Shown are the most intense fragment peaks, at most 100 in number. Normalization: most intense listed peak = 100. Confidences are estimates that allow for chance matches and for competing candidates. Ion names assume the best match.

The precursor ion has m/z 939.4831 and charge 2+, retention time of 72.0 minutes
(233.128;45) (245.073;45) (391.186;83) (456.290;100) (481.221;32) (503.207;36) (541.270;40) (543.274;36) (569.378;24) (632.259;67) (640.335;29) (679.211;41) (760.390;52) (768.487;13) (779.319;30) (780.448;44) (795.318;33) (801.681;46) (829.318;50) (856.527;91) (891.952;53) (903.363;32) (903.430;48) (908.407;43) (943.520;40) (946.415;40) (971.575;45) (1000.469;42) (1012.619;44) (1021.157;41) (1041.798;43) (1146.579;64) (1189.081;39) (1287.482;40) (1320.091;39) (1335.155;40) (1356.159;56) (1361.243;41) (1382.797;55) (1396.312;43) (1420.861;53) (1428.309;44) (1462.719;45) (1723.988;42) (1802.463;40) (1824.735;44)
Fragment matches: 456.290 is y4 | 569.378 is y5 | 856.527 is y8 | 503.207 is b4 | 632.259 is b5 | 795.318 is b6 | 908.407 is b7
Candidate: [Delta:H(2)C(2)]-EAFEEYINSTVLPALR (low)
Observed mass: 1876.952 Da

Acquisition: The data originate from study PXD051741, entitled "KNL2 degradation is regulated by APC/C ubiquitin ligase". The sample material stems from Arabidopsis thaliana. The sample: extract: IgG bead affinity purification, in-gel tryptic digest. The protease here was trypsin. Acquisition instrument: maXis.